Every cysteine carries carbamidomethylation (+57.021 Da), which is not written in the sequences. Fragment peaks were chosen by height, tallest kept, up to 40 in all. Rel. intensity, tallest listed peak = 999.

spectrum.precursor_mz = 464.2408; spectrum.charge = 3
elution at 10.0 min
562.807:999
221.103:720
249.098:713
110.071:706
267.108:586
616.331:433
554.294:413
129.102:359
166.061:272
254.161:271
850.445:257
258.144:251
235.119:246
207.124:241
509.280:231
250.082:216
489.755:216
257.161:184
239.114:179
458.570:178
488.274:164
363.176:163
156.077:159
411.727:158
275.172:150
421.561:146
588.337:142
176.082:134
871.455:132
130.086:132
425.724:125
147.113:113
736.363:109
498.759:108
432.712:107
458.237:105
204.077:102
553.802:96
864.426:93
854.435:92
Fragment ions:
- 110.071: immonium H
- 129.102: y1-H2O
- 130.086: y1-NH3
- 147.113: y1
- 207.124: internal-HP-CO
- 235.119: internal-HP
- 239.114: a2
- 249.098: b2-H2O
- 254.161: internal-PR
- 257.161: y2-H2O
- 258.144: y2-NH3
- 267.108: b2
- 275.172: y2
- 363.176: internal-PHQ
- 432.712: b7-H2O 2+
- 458.237: prec-H2O 3+
- 458.570: prec-NH3 3+
- 488.274: internal-HPRP
- 509.280: y4
- 554.294: y9-NH3 2+
- 562.807: y9 2+
- 616.331: internal-PRPHQ
- 736.363: b6-H2O
- 864.426: b7-H2O
- 871.455: y7
Proposed sequence: EHPRPHQPHQK, probability 0.99
Modified residues: none | Monoisotopic mass: 1389.7014 Da | Error: -0.6 ppm | Matched intensity: 71% | Cleavages seen: 5 of 10 | Measured neutral mass: 1389.701 Da

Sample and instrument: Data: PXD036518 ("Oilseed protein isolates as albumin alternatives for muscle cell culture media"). The sample: organism: Glycine max; material: soybean protein isolate; extract: alkaline extraction, acid precipitation, soluble at pH 7.2, ultrafiltration 3 kDa. Enzyme used for proteolysis: trypsin. The instrument in this experiment was Orbitrap Exploris 480; ions were fragmented by HCD.